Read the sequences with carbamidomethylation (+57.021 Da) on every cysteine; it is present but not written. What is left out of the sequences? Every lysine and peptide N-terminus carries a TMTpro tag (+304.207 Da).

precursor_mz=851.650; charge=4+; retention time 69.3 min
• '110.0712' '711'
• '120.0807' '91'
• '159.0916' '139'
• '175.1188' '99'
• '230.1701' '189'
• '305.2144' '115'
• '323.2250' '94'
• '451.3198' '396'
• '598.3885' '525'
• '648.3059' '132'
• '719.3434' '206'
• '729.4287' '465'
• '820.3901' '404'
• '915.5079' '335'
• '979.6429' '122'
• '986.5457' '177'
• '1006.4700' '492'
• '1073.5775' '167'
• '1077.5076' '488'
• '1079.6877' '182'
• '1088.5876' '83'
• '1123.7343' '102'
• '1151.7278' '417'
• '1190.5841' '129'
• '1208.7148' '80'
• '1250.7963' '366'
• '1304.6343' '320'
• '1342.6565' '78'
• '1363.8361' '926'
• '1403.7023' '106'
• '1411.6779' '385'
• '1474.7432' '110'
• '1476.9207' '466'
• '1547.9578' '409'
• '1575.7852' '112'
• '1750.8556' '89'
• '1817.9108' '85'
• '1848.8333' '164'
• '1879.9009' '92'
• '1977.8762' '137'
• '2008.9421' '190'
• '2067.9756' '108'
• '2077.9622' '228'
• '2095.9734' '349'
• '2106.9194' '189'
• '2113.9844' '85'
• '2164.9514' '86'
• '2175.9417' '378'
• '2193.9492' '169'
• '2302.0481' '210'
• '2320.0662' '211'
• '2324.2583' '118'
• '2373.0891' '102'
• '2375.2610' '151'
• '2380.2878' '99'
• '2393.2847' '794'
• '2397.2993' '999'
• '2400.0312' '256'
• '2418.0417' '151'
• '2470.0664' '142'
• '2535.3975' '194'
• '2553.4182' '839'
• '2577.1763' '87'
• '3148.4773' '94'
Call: SQFSESESRS(+79.97)PLEEESHSAWMFK, 30%; or S(+79.97)QFSESESRSPLEEESHSAWMFK, 25%; or SQFS(+79.97)ESESRSPLEEESHSAWMFK, 20%; or SQFSES(+79.97)ESRSPLEEESHSAWMFK, 5%
The site of the modification is ambiguous.
Measured neutral mass: 3402.571 Da
Fragment ions, assuming the first: 451.3198 y1 +K; 598.3885 y2 +F; 729.4287 y3 +M; 915.5079 y4 +W; 986.5457 y5 +A; 1073.5775 y6 +S; 1342.6565 b9; 1848.8333 b13; 1977.8762 b14 +E; 2106.9194 b15 +E; 2193.9492 b16 +S; 2418.0417 b18 +HS; 1411.6779 b10-H3PO4; 1750.8556 b13-H3PO4; 1879.9009 b14-H3PO4; 2008.9421 b15-H3PO4; 2095.9734 b16-H3PO4; 2175.9417 b16-H2O; 2320.0662 b18-H3PO4; 2400.0312 b18-H2O; 2577.1763 b20-H3PO4; 110.0712 imm H; 120.0807 imm F; 159.0916 imm W; 305.2144 whole tag

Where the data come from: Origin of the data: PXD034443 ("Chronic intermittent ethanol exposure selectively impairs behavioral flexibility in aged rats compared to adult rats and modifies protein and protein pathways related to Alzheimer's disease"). The specimen is from Rattus norvegicus. Conditions of this sample: material: hippocampus; time: young adult (8 weeks old at start); tmt mix: ethanol gavage and water gavage rats; fraction: 18. Enzyme used for proteolysis: trypsin. Note that the instrument was Q Exactive HF.